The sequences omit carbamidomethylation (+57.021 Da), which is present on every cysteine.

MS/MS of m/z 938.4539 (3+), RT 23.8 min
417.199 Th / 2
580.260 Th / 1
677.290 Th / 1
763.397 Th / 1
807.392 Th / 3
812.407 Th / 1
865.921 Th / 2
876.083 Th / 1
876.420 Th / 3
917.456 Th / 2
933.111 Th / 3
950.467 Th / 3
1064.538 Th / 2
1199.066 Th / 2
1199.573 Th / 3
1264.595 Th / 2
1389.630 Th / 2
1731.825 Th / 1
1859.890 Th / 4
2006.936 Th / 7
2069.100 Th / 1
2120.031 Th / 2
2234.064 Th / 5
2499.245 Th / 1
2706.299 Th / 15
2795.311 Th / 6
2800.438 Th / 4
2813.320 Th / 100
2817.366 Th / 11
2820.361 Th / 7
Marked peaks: b4 at 417.20, b5 at 580.26, b7 at 807.39, y16++ at 865.92, y21++ at 1199.07, y21++ iso1 at 1199.57, y17 at 1859.89, y18 at 2006.94, y19 at 2120.03, y20 at 2234.06, prec at 2813.32
Peptide matches:
1) STVEYNIFEGM[+15.9949]ECH[+15.9949]GSPLVVISQGK, probability 0.20
2) STVEYNIFEGM[+15.9949]ECHGSP[+15.9949]LVVISQGK, probability 0.15
3) another sequence or form, probability 0.65
Too few site-determining ions to place the modification firmly.

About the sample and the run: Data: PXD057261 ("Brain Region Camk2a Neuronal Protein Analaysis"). In terms of species, the sample is from Mus musculus. Conditions of this sample: extract: BONCAT-labelled protein enrichment (DBCO beads). The peptides result from digestion with trypsin. Mass spectrometer used: timsTOF Pro.